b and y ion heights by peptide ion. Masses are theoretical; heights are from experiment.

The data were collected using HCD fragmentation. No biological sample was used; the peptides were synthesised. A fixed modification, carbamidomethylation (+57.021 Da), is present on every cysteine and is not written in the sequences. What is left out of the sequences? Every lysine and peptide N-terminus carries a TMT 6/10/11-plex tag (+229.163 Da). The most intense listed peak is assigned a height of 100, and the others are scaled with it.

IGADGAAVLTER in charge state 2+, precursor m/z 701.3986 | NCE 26
343.25 53 b1
400.28 10 b2
471.31 14 b3
518.29 4 y4
586.34 100 b4
617.36 3 y5
643.36 5 b5
688.40 3 y6
714.40 7 b6
785.44 16 b7
816.46 91 y8
884.50 26 b8
931.48 6 y9
997.59 8 b9
1002.52 4 y10
1059.54 30 y11

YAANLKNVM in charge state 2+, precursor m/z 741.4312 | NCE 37
393.23 45 b1
464.27 45 b2
535.31 41 b3
560.35 41 b6^2+
617.37 100 b7^2+
649.35 62 b4
666.91 43 b8^2+
720.43 48 y4
762.43 36 b5
833.51 17 y5
947.55 22 y6
1018.59 25 y7
1089.63 40 y8

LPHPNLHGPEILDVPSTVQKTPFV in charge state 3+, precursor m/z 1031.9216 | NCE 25
343.25 12 b1
362.21 5 y3
463.26 2 y4
519.81 6 b7^2+
548.32 5 b8^2+
577.37 5 b3
661.36 10 b10^2+
666.89 21 y10^2+
716.42 4 y11^2+
717.91 14 b11^2+
774.45 13 b12^2+
820.51 4 y5
831.96 63 b13^2+
881.50 100 b14^2+
901.55 2 b6
930.02 5 b15^2+
948.57 9 y6
973.54 4 b16^2+
1000.07 2 y16^2+
1028.58 3 y17^2+
1038.60 9 b7
1047.64 3 y7
1073.60 5 b18^2+
1095.63 3 b8
1097.11 2 y18^2+
1137.63 4 b19^2+
1235.72 2 y9
1259.20 2 y21^2+
1332.77 46 y10
1366.78 2 b21^2+
1376.26 5 y23^2+
1431.84 7 y11
1546.87 3 y12
1761.98 2 b14

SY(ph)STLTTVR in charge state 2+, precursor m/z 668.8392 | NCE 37
175.12 100 y1
274.19 17 y2
317.20 13 b1
375.24 16 y3
476.28 18 y4
560.23 6 b2
589.37 8 y5
690.41 5 y6
748.31 22 b4
777.45 5 y7
861.40 14 b5
962.44 4 b6
1020.48 4 y8
1063.49 3 b7

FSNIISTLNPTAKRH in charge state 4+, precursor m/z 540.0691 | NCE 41
156.08 12 y1
312.18 1 y2
370.74 1 y4^2+
377.24 9 b1
421.26 1 y5^2+
464.27 16 b2
469.79 22 y6^2+
526.81 17 y7^2+
527.32 10 y12^3+
578.31 100 b3
583.35 10 y8^2+
633.88 8 y9^2+
677.39 44 y10^2+
691.40 50 b4
733.94 6 y11^2+
740.47 1 y4
804.48 3 b5
841.52 1 y5
891.51 1 b6
938.57 6 y6
1052.62 2 y7

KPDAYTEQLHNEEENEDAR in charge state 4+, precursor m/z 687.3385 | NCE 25
175.12 3 y1
246.16 68 y2
294.22 13 b1^2+
361.18 2 y3
400.26 32 b3^2+
435.78 1 b4^2+
517.31 3 b5^2+
547.97 24 b10^3+
553.22 2 y9^2+
567.83 3 b6^2+
585.99 25 b11^3+
587.43 2 b1
604.27 5 y5
621.75 16 y10^2+
629.00 21 b12^3+
632.35 11 b7^2+
672.01 16 b13^3+
678.29 3 y11^2+
696.38 29 b8^2+
715.03 9 b14^3+
720.64 2 y18^3+
733.31 7 y6
742.32 3 y12^2+
752.92 32 b9^2+
753.04 3 b15^3+
796.06 7 b16^3+
821.45 5 b10^2+
834.40 100 b17^3+
857.37 1 y14^2+
858.08 3 b18^3+
862.35 9 y7
878.48 1 b11^2+
938.90 1 y15^2+
943.00 1 b12^2+
974.42 14 y16^2+
991.40 8 y8
1080.46 6 y18^2+
1105.44 19 y9
1242.50 3 y10

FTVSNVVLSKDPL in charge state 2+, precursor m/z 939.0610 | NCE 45
132.10 1 y1
229.15 10 y2
344.18 2 y3
377.24 100 b1
478.29 93 b2
577.35 41 b3
664.39 37 b4
701.44 4 y4
778.43 78 b5
788.47 12 y5
877.50 36 b6
901.56 3 y6
976.57 17 b7
1000.62 3 y7
1089.65 4 b8

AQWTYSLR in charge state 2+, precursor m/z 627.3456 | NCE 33
175.12 100 y1
288.20 10 y2
301.21 40 b1
375.24 7 y3
429.27 37 b2
538.30 8 y4
615.35 28 b3
639.35 13 y5
716.39 42 b4
825.43 18 y6
879.46 24 b5
953.48 21 y7
966.49 33 b6
1079.57 12 b7

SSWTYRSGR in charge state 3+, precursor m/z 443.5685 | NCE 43
175.12 66 y1
232.14 19 y2
238.14 3 y4^2+
317.20 49 b1
319.17 70 y3
319.67 14 y5^2+
370.20 8 y6^2+
404.23 100 b2
463.24 11 y7^2+
475.27 1 y4
505.77 4 b6^2+
506.75 19 y8^2+
590.31 32 b3
638.34 3 y5
691.36 13 b4
739.38 5 y6
854.42 2 b5
925.46 2 y7

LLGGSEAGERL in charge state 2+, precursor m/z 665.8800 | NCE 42
132.10 4 y1
288.20 33 y2
343.25 100 b1
417.25 2 y3
456.34 32 b2
474.27 6 y4
513.36 14 b3
545.30 39 y5
570.38 20 b4
600.33 11 b10^2+
657.41 27 b5
674.35 4 y6
761.38 3 y7
786.46 41 b6
818.40 6 y8
857.49 14 b7
875.42 51 y9
914.51 16 b8
988.51 40 y10
1043.56 11 b9